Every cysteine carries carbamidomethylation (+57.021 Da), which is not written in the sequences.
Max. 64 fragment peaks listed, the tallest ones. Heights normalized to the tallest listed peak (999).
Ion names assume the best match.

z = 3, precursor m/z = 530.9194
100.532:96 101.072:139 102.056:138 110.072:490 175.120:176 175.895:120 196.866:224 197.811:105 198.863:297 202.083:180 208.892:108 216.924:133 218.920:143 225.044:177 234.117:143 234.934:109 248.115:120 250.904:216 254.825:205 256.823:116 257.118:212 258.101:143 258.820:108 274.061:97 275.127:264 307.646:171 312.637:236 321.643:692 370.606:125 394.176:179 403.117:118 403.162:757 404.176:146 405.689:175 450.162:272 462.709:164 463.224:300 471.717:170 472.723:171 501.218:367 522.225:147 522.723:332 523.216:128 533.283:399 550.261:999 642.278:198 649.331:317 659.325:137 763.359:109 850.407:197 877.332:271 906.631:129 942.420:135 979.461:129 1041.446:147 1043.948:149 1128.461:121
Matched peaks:
102.056	imm(E)
110.072	imm(H)
175.120	y1+
202.083	internal SN
248.115	b4-H2O++
257.118	b4++
275.127	b2+
312.637	b5-H2O++
321.643	b5++
394.176	b3-H2O+
405.689	b7-H2O++
462.709	b8-H2O++
463.224	y4+
471.717	b8++
550.261	y5+
642.278	b5+
649.331	y6+
850.407	y8+
942.420	b8+
Best hit: HHHTEVSNVSNSSR (99%)
Elemental formula: C63H99N25O24; Monoisotopic mass: 1589.7295 Da; Intensity explained: 43%; Source protein: non-specific serine/threonine protein kinase (PTK2, Q5A4M7); Protein positions: 798-811

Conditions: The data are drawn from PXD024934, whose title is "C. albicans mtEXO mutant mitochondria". The sample was taken from Candida albicans. The sample: material: isolated mitochondria; extract: FASP trypsin digest. Digestion was done with trypsin. These are HCD spectra acquired on LTQ Orbitrap Elite.